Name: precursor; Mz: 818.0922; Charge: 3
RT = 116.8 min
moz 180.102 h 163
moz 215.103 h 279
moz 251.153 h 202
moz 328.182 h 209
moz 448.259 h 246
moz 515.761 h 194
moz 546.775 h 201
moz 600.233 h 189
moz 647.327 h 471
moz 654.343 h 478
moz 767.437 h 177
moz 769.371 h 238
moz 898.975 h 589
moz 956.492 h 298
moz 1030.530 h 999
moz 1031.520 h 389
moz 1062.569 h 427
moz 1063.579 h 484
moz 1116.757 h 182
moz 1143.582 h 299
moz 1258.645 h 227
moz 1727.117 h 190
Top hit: VDLNVDPSLQIDIPDALSERDK (0.90)
Mods: none; Calculated mass: 2451.2493 Da; Precursor mass error: +2.2 ppm; Share of listed intensity explained: 50%; Cleavages seen: 7 of 21; Protein match: Sorting nexin-5 (Snx5, Q9D8U8); Order not shown by the fragments: V1-D2, N4-V5, P7-I11, P14-K22
Annotated peaks:
moz 180.102 h 163 id unknown
moz 215.103 h 279 id b2
moz 251.153 h 202 id unknown
moz 328.182 h 209 id b3
moz 448.259 h 246 id unknown
moz 515.761 h 194 id y9 2+
moz 546.775 h 201 id unknown
moz 600.233 h 189 id unknown
moz 647.327 h 471 id unknown
moz 654.343 h 478 id internal-PSLQID
moz 767.437 h 177 id unknown
moz 769.371 h 238 id unknown
moz 898.975 h 589 id y16 2+
moz 956.492 h 298 id y17 2+
moz 1030.530 h 999 id y9
moz 1031.520 h 389 id unknown
moz 1062.569 h 427 id unknown
moz 1063.579 h 484 id unknown
moz 1116.757 h 182 id unknown
moz 1143.582 h 299 id y10
moz 1258.645 h 227 id y11
moz 1727.117 h 190 id unknown

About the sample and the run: The sample originates from Mus musculus. Proteins were cut into peptides with trypsin. Fragment spectra were generated by HCD and measured on Orbitrap Exploris 480.